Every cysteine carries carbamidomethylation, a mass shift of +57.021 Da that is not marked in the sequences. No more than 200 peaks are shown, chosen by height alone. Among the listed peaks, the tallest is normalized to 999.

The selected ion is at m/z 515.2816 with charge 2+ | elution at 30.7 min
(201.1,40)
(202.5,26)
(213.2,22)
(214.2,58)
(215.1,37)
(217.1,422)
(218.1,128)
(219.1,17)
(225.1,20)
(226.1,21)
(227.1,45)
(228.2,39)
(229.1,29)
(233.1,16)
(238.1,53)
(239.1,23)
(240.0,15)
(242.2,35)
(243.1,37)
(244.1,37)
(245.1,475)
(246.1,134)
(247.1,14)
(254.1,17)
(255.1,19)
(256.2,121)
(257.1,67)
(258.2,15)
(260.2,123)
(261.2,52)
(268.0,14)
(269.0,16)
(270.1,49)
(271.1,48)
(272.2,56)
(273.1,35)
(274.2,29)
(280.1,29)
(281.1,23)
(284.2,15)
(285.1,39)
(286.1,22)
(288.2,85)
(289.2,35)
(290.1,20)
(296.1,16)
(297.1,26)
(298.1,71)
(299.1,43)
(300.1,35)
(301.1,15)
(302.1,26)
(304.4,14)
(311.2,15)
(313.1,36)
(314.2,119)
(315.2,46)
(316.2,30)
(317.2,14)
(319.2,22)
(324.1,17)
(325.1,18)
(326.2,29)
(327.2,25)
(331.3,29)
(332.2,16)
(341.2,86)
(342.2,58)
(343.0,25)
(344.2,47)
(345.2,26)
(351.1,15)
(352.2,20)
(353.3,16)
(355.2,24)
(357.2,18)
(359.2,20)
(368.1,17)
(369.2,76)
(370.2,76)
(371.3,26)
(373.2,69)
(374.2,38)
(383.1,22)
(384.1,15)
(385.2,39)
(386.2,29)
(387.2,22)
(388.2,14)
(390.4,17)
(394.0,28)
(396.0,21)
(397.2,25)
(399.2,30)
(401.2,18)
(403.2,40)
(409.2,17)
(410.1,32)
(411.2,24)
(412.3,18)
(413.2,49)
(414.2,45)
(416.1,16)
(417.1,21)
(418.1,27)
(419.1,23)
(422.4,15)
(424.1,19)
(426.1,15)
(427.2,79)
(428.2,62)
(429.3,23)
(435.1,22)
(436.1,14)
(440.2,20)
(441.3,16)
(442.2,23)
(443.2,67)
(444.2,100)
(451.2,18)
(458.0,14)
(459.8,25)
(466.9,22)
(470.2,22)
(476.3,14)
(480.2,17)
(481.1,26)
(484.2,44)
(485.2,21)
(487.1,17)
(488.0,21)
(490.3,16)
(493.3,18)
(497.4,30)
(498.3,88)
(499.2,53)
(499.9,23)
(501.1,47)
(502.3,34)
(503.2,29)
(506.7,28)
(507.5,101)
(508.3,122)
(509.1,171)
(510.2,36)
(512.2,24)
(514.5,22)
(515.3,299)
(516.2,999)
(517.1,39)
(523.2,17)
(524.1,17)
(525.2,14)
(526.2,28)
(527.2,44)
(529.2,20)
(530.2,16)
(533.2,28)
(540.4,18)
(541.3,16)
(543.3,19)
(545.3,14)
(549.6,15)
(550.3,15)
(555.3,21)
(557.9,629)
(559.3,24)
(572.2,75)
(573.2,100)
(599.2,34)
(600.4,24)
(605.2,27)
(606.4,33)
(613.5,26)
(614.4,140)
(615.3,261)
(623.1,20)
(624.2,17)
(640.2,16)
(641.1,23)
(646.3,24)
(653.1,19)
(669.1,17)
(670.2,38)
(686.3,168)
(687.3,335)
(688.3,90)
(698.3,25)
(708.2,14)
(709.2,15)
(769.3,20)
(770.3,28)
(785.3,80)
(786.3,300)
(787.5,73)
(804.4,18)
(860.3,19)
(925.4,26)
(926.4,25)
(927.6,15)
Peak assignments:
  260.2 y2+
  373.2 y3+
  572.2 y5+
  686.3 y6+
  785.3 y7+
  245.1 b2+
  770.3 b7+
  217.1 a2+
Candidate: DEVNAQILK
Conf.: 85%
Other possibilities: something unlisted 15%
Chemical formula: C44H76N12O16
Share of listed intensity explained: 14%
Bonds covered: 5 of 8
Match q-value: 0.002
From protein: Uncharacterized UDP-glucosyltransferase YdhE (ydhE, O05496)
Residues: 342-350
Organism: Bacillus subtilis
Residues the ladder does not order: D1-E2, A5-Q6, L8-K9

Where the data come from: Species sampled: Bacillus subtilis subsp. subtilis NCIB 3610 = ATCC 6051 = DSM 10. The sample: strain: NCIB 3610; material: pellicle biofilm cells; time: 32 h. Enzyme: trypsin. The peptide ions were fragmented by HCD. Fragment tolerance: 0.5 m/z.